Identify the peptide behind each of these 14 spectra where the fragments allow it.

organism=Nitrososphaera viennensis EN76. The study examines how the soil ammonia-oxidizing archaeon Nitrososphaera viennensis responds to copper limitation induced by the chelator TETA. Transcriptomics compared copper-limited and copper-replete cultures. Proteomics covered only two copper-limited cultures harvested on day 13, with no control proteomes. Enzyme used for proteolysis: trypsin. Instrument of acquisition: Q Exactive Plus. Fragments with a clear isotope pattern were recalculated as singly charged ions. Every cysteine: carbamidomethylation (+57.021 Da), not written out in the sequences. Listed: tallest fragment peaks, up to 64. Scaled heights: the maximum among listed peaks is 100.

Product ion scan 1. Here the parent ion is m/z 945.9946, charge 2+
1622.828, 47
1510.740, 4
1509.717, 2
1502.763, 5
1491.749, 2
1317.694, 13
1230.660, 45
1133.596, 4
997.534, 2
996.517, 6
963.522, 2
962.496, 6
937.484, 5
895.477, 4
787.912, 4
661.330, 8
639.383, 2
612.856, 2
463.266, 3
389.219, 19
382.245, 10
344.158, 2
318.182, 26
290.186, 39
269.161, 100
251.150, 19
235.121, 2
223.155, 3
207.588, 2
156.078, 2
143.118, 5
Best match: not identified
Measured neutral mass: 1889.975 Da

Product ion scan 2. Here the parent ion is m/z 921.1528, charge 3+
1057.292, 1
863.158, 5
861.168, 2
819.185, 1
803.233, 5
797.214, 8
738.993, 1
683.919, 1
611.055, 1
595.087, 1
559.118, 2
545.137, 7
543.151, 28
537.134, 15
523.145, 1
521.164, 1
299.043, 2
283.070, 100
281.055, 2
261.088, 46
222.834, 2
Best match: unidentified
Measured neutral mass: 2760.437 Da

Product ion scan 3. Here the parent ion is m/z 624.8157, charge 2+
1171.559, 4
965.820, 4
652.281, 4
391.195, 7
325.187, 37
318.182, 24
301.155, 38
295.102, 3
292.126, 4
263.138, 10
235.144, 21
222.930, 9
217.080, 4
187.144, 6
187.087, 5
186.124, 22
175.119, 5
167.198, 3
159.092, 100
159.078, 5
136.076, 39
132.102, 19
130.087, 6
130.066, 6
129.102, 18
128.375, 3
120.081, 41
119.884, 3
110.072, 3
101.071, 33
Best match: VYQPVQSEWL
Estimated probability: 0.60
Next best: none of these, 0.40
Measured neutral mass: 1247.617 Da
Annotated peaks:
m/z 159.092: imm W
m/z 136.076: imm Y
m/z 325.187: internal QPV
m/z 101.071: imm Q
m/z 318.182: y2
m/z 235.144: a2
m/z 132.102: y1
m/z 263.138: b2
m/z 391.195: b3
m/z 292.126: internal YQ
m/z 217.080: internal SE

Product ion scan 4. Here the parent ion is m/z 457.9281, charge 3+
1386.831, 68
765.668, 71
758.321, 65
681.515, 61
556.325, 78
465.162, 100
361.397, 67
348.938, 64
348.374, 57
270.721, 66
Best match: not identified
Measured neutral mass: 1370.762 Da

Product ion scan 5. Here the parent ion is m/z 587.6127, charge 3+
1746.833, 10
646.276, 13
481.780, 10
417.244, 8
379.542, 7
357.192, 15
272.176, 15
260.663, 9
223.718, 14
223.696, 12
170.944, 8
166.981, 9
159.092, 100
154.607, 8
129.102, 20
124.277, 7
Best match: LGWIEADDKDHYGNK
Estimated probability: 0.60
Next best: none of these, 0.40
Measured neutral mass: 1759.816 Da
Annotated peaks:
m/z 159.092: imm W
m/z 129.102: y1-H2O
m/z 357.192: b3
m/z 646.276: y11²⁺

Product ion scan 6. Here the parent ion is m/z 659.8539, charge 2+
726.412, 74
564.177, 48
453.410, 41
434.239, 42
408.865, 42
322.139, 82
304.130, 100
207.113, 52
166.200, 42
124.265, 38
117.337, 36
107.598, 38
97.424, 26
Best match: AYSIASPPEQKK
Estimated probability: 0.45
Next best: none of these, 0.55
Measured neutral mass: 1317.693 Da
Annotated peaks:
m/z 304.130: b3-H2O
m/z 322.139: b3
m/z 726.412: y6
m/z 207.113: a2
m/z 434.239: y8-NH3²⁺

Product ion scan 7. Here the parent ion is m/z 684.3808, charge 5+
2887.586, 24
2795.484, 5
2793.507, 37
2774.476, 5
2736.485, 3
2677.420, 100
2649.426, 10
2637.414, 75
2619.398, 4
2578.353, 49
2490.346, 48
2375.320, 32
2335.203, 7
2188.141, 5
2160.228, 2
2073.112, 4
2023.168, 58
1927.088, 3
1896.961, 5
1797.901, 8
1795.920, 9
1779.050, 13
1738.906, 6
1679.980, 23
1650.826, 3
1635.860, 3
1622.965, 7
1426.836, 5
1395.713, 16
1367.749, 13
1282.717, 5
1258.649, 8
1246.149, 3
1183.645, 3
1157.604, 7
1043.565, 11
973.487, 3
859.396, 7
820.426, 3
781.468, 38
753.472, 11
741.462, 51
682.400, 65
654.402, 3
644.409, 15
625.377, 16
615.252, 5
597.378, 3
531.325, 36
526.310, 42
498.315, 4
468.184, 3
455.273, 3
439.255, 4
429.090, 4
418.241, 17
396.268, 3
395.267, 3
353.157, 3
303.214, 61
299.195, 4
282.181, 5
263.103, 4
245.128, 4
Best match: unknown
Measured neutral mass: 3416.868 Da

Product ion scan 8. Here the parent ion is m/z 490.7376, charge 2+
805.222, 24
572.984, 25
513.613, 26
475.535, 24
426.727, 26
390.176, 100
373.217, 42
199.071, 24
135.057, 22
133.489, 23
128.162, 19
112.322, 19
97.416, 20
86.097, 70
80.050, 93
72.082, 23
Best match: TDLYDPTR
Estimated probability: 0.35
Next best: none of these, 0.65
Measured neutral mass: 979.461 Da
Annotated peaks:
m/z 86.097: imm L/I
m/z 373.217: y3
m/z 199.071: b2-H2O

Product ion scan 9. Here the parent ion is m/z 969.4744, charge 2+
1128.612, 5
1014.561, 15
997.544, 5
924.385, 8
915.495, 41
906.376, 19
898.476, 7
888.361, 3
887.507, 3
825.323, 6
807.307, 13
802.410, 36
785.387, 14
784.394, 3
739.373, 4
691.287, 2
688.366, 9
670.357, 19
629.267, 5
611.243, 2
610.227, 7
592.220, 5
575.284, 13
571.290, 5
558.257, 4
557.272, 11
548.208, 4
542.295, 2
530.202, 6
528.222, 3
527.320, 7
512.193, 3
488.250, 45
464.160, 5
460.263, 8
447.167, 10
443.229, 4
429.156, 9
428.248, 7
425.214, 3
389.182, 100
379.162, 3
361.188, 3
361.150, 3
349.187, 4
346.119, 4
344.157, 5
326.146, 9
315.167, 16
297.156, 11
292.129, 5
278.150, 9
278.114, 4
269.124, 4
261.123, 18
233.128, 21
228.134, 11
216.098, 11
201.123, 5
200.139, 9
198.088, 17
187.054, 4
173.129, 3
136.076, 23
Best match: M[Oxidation]LSEQNFNYHIKDLK[Acetyl]
Estimated probability: 0.55
Next best: none of these, 0.45
Measured neutral mass: 1936.934 Da
Annotated peaks:
m/z 136.076: imm Y
m/z 233.128: a2
m/z 261.123: b2
m/z 527.320: y4-H2O

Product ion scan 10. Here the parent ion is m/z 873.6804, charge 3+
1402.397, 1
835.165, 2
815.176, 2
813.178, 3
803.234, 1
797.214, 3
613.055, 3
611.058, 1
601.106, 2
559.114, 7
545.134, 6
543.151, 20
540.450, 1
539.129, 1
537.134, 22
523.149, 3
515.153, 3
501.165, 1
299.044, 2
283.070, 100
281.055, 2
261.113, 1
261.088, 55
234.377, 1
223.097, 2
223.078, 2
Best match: unidentified
Measured neutral mass: 2618.019 Da

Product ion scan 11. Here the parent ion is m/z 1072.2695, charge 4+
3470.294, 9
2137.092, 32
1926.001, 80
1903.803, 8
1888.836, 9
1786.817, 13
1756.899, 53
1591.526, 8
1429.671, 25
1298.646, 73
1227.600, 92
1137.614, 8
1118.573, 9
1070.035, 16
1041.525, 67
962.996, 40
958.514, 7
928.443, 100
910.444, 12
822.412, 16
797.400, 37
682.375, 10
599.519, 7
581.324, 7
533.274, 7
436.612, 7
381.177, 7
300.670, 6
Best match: RYAYGIADIIGPHTDIPAPDVYTGGNEMAWIMDTYSALK
Estimated probability: 0.90
Next best: nothing close
PTMs: none
Share of listed intensity explained: 77%
Organism: Nitrososphaera viennensis
Measured neutral mass: 4285.049 Da
Annotated peaks:
m/z 928.443: y8
m/z 1227.600: y10
m/z 1298.646: y11
m/z 1041.525: y9
m/z 1756.899: b16
m/z 962.996: b18²⁺
m/z 797.400: y7
m/z 2137.092: b20
m/z 1429.671: y12
m/z 822.412: b15²⁺
m/z 1786.817: y16
m/z 910.444: b8
m/z 682.375: y6
m/z 1118.573: b21²⁺
m/z 381.177: internal PAPD
m/z 581.324: y5

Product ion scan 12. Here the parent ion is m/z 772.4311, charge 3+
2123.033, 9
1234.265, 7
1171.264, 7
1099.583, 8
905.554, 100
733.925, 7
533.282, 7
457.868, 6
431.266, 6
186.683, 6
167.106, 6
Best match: LGVNPEMLDQLSIPALNHLLK
Estimated probability: 0.60
Next best: none of these, 0.40
Measured neutral mass: 2314.271 Da
Annotated peaks:
m/z 905.554: y8
m/z 533.282: internal PALNH

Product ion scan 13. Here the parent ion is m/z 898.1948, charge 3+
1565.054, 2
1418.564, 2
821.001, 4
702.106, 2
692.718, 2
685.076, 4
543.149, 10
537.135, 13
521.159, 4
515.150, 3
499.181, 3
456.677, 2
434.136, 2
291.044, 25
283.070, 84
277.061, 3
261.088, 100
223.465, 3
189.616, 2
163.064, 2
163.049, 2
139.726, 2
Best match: no peptide assigned
Measured neutral mass: 2691.563 Da

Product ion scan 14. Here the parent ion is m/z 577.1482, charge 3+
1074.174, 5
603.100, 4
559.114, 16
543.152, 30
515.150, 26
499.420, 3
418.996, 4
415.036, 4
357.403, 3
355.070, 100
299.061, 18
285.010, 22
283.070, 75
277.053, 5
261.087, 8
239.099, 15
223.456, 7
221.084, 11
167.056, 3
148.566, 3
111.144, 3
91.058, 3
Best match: unidentified
Measured neutral mass: 1728.423 Da